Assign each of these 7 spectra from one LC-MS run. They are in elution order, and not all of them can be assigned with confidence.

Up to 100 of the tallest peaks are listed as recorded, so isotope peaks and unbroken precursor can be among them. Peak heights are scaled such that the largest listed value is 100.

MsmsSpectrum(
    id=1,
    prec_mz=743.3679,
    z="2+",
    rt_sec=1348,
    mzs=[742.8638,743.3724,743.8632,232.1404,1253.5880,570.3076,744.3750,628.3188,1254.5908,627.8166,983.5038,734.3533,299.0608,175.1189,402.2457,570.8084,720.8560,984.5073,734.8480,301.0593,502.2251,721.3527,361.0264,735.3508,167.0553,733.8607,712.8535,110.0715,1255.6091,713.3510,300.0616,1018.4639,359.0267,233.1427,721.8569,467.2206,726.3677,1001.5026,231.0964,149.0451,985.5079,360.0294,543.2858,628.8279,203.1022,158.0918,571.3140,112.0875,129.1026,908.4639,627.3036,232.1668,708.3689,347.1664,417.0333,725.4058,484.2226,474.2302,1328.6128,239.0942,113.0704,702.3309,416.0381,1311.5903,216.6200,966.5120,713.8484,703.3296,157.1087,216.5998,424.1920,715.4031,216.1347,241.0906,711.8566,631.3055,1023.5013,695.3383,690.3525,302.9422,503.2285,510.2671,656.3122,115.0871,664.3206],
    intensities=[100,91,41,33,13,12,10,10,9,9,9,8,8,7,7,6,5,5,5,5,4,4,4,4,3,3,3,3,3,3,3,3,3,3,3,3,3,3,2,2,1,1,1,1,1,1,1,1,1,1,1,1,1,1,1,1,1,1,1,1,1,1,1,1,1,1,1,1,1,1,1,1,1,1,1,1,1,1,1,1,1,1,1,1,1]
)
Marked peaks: 742.86 parent²⁺, 743.37 parent²⁺ iso1, 232.14 y2, 1253.59 b11, 570.31 y10²⁺, 628.32 y11²⁺ iso1, 1254.59 b11 iso1, 627.82 y11²⁺, 983.50 y9, 734.35 parent-NH3²⁺, 175.12 y1, 570.81 y10²⁺ iso1, 984.51 y9 iso1, 502.23 b4, 733.86 parent-H2O²⁺, 110.07 Imm-H, 233.14 y2 iso1, 1001.50 b9, 231.10 b2, 985.51 y9 iso2, 203.10 a2, 158.09 y1-NH3, 571.31 y10²⁺ iso2, 112.09 Imm-R-NH3, 627.30 b11²⁺, 347.17 y3, 484.22 y4, 474.23 a4, 702.33 y6, 703.33 y6 iso1, 157.11 y1-H2O, 503.23 b4 iso1
Top hit: TEDRPALAFHDGR at M+1 [confident, 99%]
Mods: none; Bonds covered: 8 of 12; Taxon: Frankia alni

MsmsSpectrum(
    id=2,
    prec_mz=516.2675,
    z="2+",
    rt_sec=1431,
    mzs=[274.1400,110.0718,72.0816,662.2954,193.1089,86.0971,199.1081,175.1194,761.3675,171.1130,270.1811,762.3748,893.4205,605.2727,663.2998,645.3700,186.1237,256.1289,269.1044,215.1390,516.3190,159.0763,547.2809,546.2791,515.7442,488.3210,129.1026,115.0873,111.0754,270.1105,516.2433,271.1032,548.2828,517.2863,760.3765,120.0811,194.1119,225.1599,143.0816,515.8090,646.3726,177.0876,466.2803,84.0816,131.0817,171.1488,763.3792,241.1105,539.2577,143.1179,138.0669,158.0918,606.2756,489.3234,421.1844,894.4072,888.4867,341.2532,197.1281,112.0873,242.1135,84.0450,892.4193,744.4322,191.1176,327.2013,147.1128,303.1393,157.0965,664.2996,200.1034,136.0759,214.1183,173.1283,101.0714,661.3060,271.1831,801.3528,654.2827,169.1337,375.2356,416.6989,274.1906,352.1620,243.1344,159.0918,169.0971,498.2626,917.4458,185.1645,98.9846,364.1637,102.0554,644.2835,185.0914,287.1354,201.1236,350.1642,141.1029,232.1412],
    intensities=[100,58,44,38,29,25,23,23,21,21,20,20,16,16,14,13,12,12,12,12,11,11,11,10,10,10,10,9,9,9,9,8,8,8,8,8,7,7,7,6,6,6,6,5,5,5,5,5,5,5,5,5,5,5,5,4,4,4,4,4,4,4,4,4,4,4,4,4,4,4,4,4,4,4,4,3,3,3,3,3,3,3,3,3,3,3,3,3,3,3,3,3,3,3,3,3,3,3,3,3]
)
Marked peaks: 72.08 Imm-V, 662.30 y7, 86.10 Imm-L/I, 761.37 y8, 171.11 b2, 270.18 b3, 762.37 y8 iso1, 605.27 y6, 663.30 y7 iso1, 186.12 y2-H2O, 129.10 y1-H2O, 84.08 Imm-K-NH3, 763.38 y8 iso2, 143.12 a2, 606.28 y6 iso1, 421.18 y4, 242.11 int. GPS, 147.11 y1, 303.14 y6²⁺, 664.30 y7 iso2, 271.18 b3 iso1, 917.45 y10, 364.16 y3, 644.28 y7-H2O
Top hit: LGVVGPSGC[Carbamidomethyl]GK at M+1 [probable, 90%]
Mods: carbamidomethylation on C9; Bonds covered: 8 of 10; Taxon: Frankia alni

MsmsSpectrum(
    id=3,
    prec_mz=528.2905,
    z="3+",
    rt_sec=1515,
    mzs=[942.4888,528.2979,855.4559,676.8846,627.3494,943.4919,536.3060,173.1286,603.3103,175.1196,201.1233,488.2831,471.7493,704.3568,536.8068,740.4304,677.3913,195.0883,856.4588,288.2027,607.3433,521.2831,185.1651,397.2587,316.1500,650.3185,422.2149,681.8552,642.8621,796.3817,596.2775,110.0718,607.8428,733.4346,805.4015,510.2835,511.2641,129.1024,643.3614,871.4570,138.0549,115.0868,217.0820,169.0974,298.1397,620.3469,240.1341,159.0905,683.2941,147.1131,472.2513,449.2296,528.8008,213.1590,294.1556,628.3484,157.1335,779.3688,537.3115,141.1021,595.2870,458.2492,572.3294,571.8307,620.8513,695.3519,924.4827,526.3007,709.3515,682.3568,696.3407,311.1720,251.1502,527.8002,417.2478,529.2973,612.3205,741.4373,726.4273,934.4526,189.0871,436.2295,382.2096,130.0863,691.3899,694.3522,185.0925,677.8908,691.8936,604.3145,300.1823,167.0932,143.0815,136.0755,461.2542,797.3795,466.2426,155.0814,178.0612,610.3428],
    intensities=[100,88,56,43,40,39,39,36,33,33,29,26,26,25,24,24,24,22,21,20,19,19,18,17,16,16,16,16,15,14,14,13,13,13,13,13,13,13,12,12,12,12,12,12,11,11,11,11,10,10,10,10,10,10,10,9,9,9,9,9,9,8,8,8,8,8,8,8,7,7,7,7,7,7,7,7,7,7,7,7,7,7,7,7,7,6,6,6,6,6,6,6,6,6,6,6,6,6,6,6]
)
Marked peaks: 536.31 y10²⁺, 175.12 y1, 536.81 y10²⁺ iso1, 607.34 y12²⁺, 642.86 y13²⁺, 607.84 y12²⁺ iso1, 643.36 y13²⁺ iso1, 298.14 b3, 537.31 y10²⁺ iso2, 572.33 y11²⁺ iso1, 571.83 y11²⁺, 691.39 y14²⁺, 691.89 y14²⁺ iso1
Top hit: AEPAAAPPTPPRPPGR at M+1 [probable, 90%]
Mods: none; Bonds covered: 6 of 15; Taxon: Frankia alni

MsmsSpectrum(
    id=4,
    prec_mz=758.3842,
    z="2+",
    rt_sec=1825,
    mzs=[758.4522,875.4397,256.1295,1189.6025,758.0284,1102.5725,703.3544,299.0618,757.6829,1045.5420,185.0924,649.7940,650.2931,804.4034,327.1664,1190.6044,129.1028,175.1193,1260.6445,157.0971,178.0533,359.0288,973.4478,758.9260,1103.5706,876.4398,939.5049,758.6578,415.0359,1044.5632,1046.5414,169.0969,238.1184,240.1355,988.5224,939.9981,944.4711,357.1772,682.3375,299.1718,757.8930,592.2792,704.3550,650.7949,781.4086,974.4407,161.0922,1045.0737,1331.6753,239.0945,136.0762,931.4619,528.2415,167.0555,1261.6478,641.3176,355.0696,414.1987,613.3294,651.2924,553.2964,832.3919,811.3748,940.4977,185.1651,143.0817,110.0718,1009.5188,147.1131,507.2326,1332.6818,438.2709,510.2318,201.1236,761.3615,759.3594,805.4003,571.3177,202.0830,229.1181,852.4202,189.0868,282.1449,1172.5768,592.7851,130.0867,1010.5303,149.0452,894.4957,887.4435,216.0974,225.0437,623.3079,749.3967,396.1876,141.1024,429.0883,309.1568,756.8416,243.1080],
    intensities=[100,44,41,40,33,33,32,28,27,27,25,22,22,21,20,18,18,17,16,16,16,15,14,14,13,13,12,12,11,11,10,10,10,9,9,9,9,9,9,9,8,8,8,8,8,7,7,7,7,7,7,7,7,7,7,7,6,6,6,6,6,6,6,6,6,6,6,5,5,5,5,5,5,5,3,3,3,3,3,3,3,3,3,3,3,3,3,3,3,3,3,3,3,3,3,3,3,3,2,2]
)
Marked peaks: 875.44 y8, 256.13 b3, 1189.60 y12, 1102.57 y11, 703.35 y6, 1045.54 y10, 185.09 b2, 804.40 y7, 327.17 b4, 1190.60 y12 iso1, 175.12 y1, 1260.64 y13, 157.10 a2, 1103.57 y11 iso1, 876.44 y8 iso1, 1046.54 y10 iso1, 169.10 int. PA, 238.12 b3-H2O, 240.14 int. PAA, 988.52 y9, 299.17 a4, 704.36 y6 iso1, 1331.68 y14, 528.24 b7, 1261.65 y13 iso1, 641.32 b8, 414.20 b5, 613.33 a8, 143.08 int. AA, 1009.52 b12, 507.23 y4, 1332.68 y14 iso1, 510.23 b7-H2O, 201.12 int. VT, 805.40 y7 iso1, 202.08 int. SGG, 1172.58 y12-NH3, 1010.53 b12 iso1, 216.10 int. ASG, 623.31 b8-H2O, 396.19 b5-H2O, 141.10 int. PA-CO, 309.16 b4-H2O
Top hit: SPAASGGIATPVTAC[Carbamidomethyl]R [confident, 99%]
Mods: carbamidomethylation on C15; Mass error: +1.8 ppm; Bonds covered: 11 of 15; Taxon: Frankia alni

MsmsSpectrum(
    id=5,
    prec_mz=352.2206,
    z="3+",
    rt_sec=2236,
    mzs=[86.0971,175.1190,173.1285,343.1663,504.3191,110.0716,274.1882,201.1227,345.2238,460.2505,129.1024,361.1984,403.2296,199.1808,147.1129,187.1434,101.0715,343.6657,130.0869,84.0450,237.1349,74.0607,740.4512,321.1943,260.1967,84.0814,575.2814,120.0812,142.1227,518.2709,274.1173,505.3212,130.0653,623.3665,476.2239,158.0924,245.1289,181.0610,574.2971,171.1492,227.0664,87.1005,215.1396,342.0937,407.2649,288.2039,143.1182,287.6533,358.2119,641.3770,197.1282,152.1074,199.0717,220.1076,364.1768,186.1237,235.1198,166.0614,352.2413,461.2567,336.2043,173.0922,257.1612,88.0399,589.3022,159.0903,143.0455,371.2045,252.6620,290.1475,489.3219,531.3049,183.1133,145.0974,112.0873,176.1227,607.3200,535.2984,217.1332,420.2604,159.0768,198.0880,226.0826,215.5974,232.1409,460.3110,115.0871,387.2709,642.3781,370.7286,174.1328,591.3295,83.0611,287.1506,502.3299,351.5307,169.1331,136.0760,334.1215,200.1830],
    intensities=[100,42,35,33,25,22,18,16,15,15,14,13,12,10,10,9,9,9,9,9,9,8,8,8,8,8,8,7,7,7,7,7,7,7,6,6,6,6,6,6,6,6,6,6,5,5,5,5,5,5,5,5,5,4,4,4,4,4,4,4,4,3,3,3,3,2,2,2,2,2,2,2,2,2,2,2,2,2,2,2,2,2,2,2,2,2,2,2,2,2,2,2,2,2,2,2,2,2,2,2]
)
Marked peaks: 86.10 Imm-L/I, 504.32 y4, 110.07 Imm-H, 129.10 y1-H2O, 147.11 y1, 187.14 a2, 130.09 y1-NH3, 74.06 y1²⁺, 740.45 y6, 321.19 y5²⁺, 260.20 y2, 84.08 Imm-K-NH3, 120.08 Imm-F, 505.32 y4 iso1, 87.10 Imm-L/I iso1, 215.14 b2, 407.26 y3, 358.21 int. PFL, 641.38 y5, 197.13 b2-H2O, 336.20 int. VVH, 252.66 y4²⁺, 420.26 y7²⁺, 642.38 y5 iso1, 370.73 y6²⁺
Top hit: LTVVHPFLK at M+1 [confident, 99%]
Mods: none; Bonds covered: 7 of 8; Taxon: Frankia alni

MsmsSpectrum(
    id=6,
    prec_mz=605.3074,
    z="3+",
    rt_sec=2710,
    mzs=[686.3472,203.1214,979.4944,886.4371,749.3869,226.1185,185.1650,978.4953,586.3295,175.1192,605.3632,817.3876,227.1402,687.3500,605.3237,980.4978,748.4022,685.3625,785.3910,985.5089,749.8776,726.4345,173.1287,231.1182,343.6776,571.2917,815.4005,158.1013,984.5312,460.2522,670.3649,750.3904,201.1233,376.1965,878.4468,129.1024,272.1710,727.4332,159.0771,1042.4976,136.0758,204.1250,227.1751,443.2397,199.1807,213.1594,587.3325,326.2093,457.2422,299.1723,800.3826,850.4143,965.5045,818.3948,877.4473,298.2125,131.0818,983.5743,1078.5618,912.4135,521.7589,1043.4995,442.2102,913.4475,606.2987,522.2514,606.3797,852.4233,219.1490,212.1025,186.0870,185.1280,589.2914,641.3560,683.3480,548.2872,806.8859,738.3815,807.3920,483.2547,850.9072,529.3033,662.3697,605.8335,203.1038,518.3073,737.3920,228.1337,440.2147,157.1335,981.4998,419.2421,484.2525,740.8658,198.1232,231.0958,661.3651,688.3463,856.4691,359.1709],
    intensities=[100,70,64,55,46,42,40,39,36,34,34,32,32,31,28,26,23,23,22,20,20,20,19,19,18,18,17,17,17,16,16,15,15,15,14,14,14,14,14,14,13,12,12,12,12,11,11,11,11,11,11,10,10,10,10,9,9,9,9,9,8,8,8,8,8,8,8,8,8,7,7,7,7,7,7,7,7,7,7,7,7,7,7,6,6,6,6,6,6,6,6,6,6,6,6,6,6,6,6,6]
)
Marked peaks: 686.35 y6, 175.12 y1, 687.35 y6 iso1, 343.68 y6²⁺, 571.29 y5-H2O, 460.25 y4, 159.08 b2, 457.24 b5, 131.08 a2, 589.29 y5, 641.36 b7, 738.38 b8-NH3, 737.39 b8-H2O, 440.21 b5-NH3
Top hit: SAINAIANPQM[Oxidation]PEVGER at M+1 [likely, 75%]; SAINAIANP[Oxidation]QMPEVGER at M+1 [unlikely, 15%]
The doubt is over which residue is modified.
Taxon: Frankia alni

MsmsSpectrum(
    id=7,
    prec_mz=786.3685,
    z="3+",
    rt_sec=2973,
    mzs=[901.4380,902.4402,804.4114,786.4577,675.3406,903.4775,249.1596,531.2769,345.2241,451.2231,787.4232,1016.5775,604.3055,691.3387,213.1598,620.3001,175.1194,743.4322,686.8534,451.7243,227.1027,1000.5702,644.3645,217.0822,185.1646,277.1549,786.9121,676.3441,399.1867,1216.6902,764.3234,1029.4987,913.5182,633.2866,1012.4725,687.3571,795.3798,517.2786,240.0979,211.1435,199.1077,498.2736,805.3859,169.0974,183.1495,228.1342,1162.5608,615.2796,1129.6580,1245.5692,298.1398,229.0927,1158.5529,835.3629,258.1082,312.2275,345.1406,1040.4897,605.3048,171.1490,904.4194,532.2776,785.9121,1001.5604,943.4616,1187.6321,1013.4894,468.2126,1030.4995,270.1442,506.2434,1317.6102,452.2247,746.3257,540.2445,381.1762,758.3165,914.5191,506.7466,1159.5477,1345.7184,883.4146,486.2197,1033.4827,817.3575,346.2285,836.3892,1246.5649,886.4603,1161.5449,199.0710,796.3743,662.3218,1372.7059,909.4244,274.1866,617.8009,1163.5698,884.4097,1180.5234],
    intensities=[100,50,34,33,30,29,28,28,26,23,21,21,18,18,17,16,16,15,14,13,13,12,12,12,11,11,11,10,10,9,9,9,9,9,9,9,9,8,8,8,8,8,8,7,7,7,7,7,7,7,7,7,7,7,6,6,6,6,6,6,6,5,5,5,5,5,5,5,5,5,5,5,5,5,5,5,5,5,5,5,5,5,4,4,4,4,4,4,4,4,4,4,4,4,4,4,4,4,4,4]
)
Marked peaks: 901.44 y9, 902.44 y9 iso1, 675.34 b6, 249.16 a2, 345.22 y3, 451.22 y9²⁺, 604.31 y6, 175.12 y1, 451.72 y9²⁺ iso1, 277.15 b2, 676.34 b6 iso1, 399.19 int. PATE, 1029.50 y10, 633.29 int. PATESF, 1012.47 y10-NH3, 517.28 y5, 1245.57 y12, 298.14 int. PEA, 1158.55 y11, 345.14 int. SEQ, 1040.49 b9, 605.30 y6 iso1, 1030.50 y10 iso1, 270.14 int. PAT, 506.24 y10-H2O²⁺, 452.22 y9²⁺ iso2, 506.75 y10-H2O²⁺ iso1, 1159.55 y11 iso1, 883.41 y9-H2O, 486.22 int. PATES, 346.23 y3 iso1, 1246.56 y12 iso1, 909.42 b8, 1180.52 b11-H2O
Top hit: IYPATESFMASEQPEASGDGLR at M+1 [confident, 99%]
Mods: none; Bonds covered: 12 of 21; Taxon: Frankia alni

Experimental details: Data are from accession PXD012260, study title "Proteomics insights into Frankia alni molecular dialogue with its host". Sample origin: Frankia alni ACN14a. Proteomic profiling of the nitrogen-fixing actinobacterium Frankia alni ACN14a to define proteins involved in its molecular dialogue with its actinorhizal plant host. Proteins briefly run into SDS-PAGE, excised as a single band, trypsin-digested; peptides analysed by nanoLC-MS/MS on a Q Exactive HF. Experimental condition: strain: ACN14a. Peptides were produced with trypsin as the protease.